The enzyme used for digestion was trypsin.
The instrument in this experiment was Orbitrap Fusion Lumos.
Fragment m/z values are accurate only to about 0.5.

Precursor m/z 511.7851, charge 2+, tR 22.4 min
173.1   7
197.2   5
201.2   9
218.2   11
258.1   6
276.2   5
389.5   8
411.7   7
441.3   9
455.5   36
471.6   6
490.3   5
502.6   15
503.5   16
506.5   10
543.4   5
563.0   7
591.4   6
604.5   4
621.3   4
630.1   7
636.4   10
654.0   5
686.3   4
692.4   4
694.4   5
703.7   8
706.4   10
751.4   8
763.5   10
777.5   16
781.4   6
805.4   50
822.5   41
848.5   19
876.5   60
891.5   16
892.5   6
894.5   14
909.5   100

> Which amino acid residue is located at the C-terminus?
K, that is, lysine.

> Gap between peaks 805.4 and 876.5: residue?
The observed gap, 71.1, agrees with the residue mass of alanine (A), 71.0.

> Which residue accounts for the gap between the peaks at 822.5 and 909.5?
The gap is 87.0, which matches serine (S), residue mass 87.0.

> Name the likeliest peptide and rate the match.
  ISGERYVAK (99%)

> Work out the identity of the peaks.
a2 = 173.1 | b2 = 201.2 | y2 = 218.2 | b3 = 258.1 | y7++ = 411.7 | y8++ = 455.5 | p-H2O++ = 502.6 | b5 = 543.4 | y5 = 636.4 | b6 = 706.4 | a7 = 777.5 | b7 = 805.4 | y7 = 822.5 | a8 = 848.5 | b8 = 876.5 | y8-H2O = 891.5 | y8 = 909.5